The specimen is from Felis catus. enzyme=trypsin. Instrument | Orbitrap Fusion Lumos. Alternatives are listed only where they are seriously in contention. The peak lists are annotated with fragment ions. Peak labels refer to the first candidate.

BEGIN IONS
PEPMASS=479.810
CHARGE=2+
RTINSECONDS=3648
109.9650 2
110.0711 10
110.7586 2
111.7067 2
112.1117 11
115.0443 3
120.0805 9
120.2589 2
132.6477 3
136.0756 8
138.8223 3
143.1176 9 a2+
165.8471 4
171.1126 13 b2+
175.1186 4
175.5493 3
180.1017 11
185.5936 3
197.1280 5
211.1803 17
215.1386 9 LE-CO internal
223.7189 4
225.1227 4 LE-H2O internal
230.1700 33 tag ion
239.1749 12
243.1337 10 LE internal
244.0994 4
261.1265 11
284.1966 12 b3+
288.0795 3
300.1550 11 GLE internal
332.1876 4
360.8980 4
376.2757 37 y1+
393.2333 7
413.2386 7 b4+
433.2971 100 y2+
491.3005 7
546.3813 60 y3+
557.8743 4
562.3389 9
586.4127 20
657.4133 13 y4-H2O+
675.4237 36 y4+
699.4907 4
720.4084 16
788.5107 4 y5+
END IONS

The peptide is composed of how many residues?
A total of 7 residues.

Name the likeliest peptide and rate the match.
LGLELGK[TMT6plex] - 98%

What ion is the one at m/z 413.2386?
The annotation at m/z 413.2386 is b4+, which stands for the first 4 residues (LGLE), charge 1+.

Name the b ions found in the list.
b2, b3 and b4.

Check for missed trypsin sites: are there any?
No site was missed.